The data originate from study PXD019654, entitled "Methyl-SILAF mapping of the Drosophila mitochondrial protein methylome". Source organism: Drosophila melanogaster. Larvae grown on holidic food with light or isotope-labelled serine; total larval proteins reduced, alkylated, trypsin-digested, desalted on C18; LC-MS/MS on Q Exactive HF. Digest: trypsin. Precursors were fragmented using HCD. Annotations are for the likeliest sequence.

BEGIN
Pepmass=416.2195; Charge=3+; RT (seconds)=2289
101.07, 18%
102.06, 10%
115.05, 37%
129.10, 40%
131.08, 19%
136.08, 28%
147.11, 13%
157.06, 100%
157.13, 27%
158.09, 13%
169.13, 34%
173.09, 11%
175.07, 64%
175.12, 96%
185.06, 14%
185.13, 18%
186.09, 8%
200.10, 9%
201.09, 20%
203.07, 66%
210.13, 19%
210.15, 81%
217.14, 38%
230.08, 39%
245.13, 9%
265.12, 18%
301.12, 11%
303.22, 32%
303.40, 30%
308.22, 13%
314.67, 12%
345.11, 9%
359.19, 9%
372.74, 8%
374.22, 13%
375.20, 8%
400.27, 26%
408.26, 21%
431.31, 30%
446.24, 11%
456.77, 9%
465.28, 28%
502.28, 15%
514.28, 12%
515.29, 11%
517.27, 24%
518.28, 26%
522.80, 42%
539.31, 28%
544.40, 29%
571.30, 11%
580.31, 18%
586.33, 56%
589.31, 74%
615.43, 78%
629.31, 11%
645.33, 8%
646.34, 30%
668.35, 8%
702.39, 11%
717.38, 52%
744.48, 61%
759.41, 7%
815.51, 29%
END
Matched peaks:
mz,ion
102.06,E immonium
158.09,y1-NH3
175.07,a2
175.12,y1
185.06,b2-H2O
203.07,b2
301.12,int DNA
303.22,y2
308.22,y5 2+
345.11,int DDN
372.74,y6 2+
408.26,y7 2+
431.31,y3
456.77,y8-NH3 2+
465.28,y8 2+
514.28,y9-NH3 2+
522.80,y9 2+
544.40,y4
571.30,y10-H2O 2+
580.31,y10 2+
615.43,y5
744.48,y6
815.51,y7
Rank 1: SDDNAEALKKR
Chance of being right: 99%
Calculated mass: 1245.6313 Da
Precursor mass error: +4.3 ppm
Intensity explained: 40%
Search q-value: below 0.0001
Protein match: Adenylate kinase 2 (Ak2, Q9U915)
Taxon: Drosophila melanogaster
Observed mass: 1245.637 Da
Apparently also in the isolation window: AGISQQAR/2 at m/z 415.73, with y3 374.22, y4 502.28, y5 589.31, y6 702.39, y7 759.41